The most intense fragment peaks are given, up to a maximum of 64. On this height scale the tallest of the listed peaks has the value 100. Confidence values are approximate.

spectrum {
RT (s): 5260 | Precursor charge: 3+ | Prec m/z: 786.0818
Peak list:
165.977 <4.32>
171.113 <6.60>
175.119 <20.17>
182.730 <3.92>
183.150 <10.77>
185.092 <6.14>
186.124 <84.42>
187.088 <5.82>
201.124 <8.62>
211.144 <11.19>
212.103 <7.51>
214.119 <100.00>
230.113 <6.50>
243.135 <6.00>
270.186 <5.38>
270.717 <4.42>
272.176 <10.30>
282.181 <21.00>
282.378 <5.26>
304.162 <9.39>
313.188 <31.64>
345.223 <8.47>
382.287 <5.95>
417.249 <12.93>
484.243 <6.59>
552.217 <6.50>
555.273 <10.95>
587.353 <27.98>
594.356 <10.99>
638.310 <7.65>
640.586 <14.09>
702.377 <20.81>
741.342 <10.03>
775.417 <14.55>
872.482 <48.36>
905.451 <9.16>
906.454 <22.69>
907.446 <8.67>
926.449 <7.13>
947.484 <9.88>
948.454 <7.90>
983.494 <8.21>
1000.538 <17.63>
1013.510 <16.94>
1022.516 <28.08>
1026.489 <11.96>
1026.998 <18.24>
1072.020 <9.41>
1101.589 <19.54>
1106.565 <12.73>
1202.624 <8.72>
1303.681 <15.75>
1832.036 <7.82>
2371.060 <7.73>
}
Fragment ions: 175.119 y1 +R, 304.162 y2 +E, 417.249 y3 +L, 587.353 y5 +GL, 702.377 y6 +D, 872.482 y8 +GL, 1000.538 y9 +Q, 1101.589 y10 +T, 1202.624 y11 +T, 1303.681 y12 +T, 1022.516 y20^2, 214.119 b2 +[Carbamidomethyl]-GV, 313.188 b3 +V, 594.356 b6 +PLA, 1013.510 y20-H2O^2, 186.124 a2, 171.113 int(GL), 183.150 int(PL-CO), 211.144 int(PL), 212.103 int(TQ-H2O), 230.113 int(TQ), 243.135 int(LE), 282.181 int(PLA), 555.273 int(PLAGTD)
Shortlist:
  [Carbamidomethyl]-GVVPLAGTDGETTTQGLDGLLER	more likely than not, 70%
Observed mass: 2355.224 Da

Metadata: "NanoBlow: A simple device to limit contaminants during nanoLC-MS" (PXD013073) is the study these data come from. The sample is from Mus musculus. Recorded for this sample: material: brain tryptic digest; dose: 100 ng peptide injected. For digestion, trypsin was used. Instrument: Q Exactive; fragmentation: HCD.